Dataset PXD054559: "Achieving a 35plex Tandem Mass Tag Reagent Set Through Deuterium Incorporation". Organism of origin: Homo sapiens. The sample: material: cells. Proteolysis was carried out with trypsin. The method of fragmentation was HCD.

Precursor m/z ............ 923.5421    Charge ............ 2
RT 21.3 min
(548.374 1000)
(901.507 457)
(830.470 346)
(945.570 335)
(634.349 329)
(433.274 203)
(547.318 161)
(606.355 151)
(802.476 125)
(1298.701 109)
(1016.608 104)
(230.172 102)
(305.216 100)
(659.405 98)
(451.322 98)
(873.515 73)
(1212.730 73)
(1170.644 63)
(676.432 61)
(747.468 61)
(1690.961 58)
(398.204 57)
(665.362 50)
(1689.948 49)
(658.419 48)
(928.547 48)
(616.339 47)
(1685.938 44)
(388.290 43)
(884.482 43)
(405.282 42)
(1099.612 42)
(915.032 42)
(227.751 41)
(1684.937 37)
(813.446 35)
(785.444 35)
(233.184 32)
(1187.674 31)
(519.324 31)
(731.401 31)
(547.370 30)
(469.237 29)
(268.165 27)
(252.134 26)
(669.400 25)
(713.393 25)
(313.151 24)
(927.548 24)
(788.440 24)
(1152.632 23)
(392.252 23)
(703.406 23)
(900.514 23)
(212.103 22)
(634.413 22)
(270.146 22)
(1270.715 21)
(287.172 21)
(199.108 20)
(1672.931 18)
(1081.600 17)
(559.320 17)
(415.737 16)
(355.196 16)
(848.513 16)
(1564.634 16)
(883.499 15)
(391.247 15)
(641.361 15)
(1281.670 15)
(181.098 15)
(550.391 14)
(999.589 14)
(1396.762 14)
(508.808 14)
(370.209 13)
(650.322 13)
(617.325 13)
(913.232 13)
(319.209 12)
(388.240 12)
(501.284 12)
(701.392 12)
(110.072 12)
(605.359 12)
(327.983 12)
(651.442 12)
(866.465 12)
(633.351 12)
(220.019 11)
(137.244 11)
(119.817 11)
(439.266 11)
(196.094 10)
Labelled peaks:
451.322: y1
548.374: y2
676.432: y3
747.468: y4
848.513: y5
945.570: y6
1016.608: y7
508.808: y7^2
1212.730: y9
433.274: b1
547.318: b2
634.349: b3
731.401: b4
830.470: b5
901.507: b6
1099.612: b8
1170.644: b9
1298.701: b10
658.419: y3-18
659.405: y3-17
928.547: y6-17
999.589: y7-17
616.339: b3-18
617.325: b3-17
713.393: b4-18
813.446: b5-17
883.499: b6-18
884.482: b6-17
1081.600: b8-18
1152.632: b9-18
1281.670: b10-17
405.282: a1
519.324: a2
606.355: a3
703.406: a4
802.476: a5
873.515: a6
1270.715: a10
915.032: precursor-17^2
181.098: int. PT-18
199.108: int. PT
252.134: int. APT-18
268.165: int. PVA
270.146: int. APT
355.196: int. SPVA
398.204: int. NSPV
305.216: cleaved tag
Proposed peptides:
1) (+304.21)-QNSPVAPTAQPK(+304.21)	high
Modifications: a TMTpro tag on the N-terminus and a TMTpro tag on K12
Formula: C69[13C]14H138N18[15N]4O24
Error: +4.9 ppm
Share of listed intensity explained: 81%
Bond coverage: 11 of 11
Protein's organism: Homo sapiens
Neutral mass: 1845.070 Da